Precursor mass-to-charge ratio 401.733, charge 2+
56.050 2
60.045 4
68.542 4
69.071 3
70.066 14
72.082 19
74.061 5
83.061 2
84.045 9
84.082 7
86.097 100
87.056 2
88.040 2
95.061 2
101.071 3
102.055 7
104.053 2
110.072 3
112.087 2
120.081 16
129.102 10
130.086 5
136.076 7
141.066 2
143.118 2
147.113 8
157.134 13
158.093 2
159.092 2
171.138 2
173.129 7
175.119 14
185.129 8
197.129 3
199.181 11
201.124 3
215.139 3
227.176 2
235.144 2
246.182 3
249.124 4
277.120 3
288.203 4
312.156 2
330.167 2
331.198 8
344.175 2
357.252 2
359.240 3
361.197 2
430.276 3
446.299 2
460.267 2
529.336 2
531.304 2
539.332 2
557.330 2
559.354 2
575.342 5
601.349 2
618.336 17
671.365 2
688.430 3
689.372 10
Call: IASAVWR
Confidence in the match: 99%
Elemental formula: C37H59N11O9
Theoretical neutral mass: 801.4497 Da
Explained intensity: 50%
Bond coverage: 6 of 6
Marked peaks:
60.05,immonium S
72.08,immonium V
86.10,immonium L/I
112.09,immonium R-NH3
157.13,a2+
158.09,y1-NH3+
159.09,immonium W
175.12,y1+
185.13,b2+
344.18,y2-NH3+
361.20,y2+
460.27,y3+
531.30,y4+
618.34,y5+
671.37,y6-H2O+
689.37,y6+

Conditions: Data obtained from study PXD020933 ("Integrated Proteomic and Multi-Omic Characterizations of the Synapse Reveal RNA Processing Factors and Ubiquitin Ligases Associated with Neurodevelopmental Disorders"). The study's record names Homo sapiens and Mus musculus. The study maps the composition of the excitatory synapse by proteomics of postsynaptic density (PSD) preparations from human iPSC-derived induced neurons and third-trimester fetal human cortex. It also maps the interactors of the neurodevelopmental disorder proteins CUL3 and DDX3X by immunoprecipitation from adult mouse cortex, with IgG as control. PSD fractionation (sucrose/Triton/deoxycholate) or antibody immunoprecipitation from cortex lysate; SDS-PAGE, gel slices trypsin-digested, peptides extracted, stage-tip desalting; nanoLC (EASY-nLC1200) on Q Exactive Plus Orbitrap. The sample: strain: hiPSC-derived induced neurons; material: induced neurons; time: 3 weeks; extract: postsynaptic density fraction. The peptides come from proteins digested with trypsin. Fragmented by HCD.